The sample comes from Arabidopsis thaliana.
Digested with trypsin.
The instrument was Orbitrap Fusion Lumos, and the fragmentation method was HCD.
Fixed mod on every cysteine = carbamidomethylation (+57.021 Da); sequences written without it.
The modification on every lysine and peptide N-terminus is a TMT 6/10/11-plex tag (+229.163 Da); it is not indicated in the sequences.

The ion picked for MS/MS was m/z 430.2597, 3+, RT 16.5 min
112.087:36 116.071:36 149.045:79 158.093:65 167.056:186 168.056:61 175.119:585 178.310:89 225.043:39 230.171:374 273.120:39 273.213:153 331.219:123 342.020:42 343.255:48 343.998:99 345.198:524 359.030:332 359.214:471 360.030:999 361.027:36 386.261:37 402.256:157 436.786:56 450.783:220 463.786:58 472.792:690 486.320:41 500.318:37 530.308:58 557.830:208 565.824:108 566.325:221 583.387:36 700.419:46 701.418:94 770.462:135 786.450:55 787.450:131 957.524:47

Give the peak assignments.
{"472.792": "y6++", "175.119": "y1", "345.198": "b1", "230.171": "cleaved tag", "450.783": "b4++", "557.830": "b6++", "770.462": "internal PTKVD", "158.093": "y1-NH3", "463.786": "y6-H2O++", "273.120": "y2-NH3", "500.318": "b5++", "112.087": "imm. R-NH3"}

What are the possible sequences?
DPTKVDR
Certainty: 98%
Other contenders: n/a

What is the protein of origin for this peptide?
S-adenosylmethionine synthase 3 (METK3, Q9SJL8), residues 274 to 280; the same sequence is also encoded elsewhere (other genes: 10).

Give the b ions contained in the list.
b1, b4, b5 and b6.

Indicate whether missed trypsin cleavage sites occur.
Cleavage was missed after K4, for a total of 1.

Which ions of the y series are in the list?
y1 and y6.